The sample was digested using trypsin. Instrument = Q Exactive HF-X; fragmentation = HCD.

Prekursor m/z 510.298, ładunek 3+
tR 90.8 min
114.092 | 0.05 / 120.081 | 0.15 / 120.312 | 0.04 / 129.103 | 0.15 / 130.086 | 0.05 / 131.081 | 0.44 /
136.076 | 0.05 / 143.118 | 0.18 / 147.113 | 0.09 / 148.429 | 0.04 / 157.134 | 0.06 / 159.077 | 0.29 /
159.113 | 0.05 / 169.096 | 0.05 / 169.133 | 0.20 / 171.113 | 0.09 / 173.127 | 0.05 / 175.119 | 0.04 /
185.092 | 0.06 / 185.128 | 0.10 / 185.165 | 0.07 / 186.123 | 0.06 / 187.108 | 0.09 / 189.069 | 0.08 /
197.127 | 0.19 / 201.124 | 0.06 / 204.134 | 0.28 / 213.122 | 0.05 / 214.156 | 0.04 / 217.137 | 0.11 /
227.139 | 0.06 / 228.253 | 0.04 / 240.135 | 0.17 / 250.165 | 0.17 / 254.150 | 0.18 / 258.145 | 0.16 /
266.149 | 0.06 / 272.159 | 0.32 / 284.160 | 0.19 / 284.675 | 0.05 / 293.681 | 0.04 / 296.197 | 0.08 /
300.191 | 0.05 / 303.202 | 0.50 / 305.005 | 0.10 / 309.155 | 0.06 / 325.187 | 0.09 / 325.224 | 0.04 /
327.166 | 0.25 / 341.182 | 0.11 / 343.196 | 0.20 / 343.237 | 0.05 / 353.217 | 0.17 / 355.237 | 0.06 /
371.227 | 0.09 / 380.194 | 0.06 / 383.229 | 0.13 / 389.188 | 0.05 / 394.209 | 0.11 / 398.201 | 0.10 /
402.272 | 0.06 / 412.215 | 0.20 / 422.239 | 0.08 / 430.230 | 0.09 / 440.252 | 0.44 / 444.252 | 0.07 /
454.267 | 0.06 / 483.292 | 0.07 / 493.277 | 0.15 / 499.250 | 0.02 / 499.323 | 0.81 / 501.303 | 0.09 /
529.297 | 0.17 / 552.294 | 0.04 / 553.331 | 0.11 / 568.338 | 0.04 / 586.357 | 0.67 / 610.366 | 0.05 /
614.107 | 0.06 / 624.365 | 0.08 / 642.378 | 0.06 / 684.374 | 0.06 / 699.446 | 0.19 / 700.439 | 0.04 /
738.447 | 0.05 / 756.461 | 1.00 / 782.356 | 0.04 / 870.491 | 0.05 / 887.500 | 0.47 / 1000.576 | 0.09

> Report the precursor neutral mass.
1527.872 Da, which is the difference m/z − 1.00728 multiplied by 3.

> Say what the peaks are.
mz,ion
147.113,y1 +K
204.134,y2 +G
303.202,y3 +V
402.272,y4 +V
499.323,y5 +P
250.165,y5++
586.357,y6 +S
293.681,y6++
699.446,y7 +L
756.461,y8 +G
887.500,y9 +M
444.252,y9++
1000.576,y10 +I
159.077,b2 +SA
272.159,b3 +L
343.196,b4 +A
430.230,b5 +S
529.297,b6 +V
642.378,b7 +I
129.103,y1-H2O
130.086,y1-NH3
186.123,y2-H2O
187.108,y2-NH3
568.338,y6-H2O
284.675,y6-H2O++
738.447,y8-H2O
254.150,b3-H2O
325.187,b4-H2O
412.215,b5-H2O
624.365,b7-H2O
131.081,a2
501.303,a6
143.118,internal GL-CO
157.134,internal AL-CO
169.133,internal PV-CO
171.113,internal GL
173.127,internal LS-CO
185.092,internal SP
185.128,internal AL
189.069,internal MG
197.127,internal PV
201.124,internal LS
240.135,internal ASV-H2O
258.145,internal ASV
266.149,internal SPV-H2O
284.160,internal SPV
296.197,internal PVV
300.191,internal SVI
353.217,internal PVVG
371.227,internal LASV
383.229,internal SPVV
389.188,internal MGLS

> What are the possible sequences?
SALASVIMGLSPVVGK (confidence 0.99)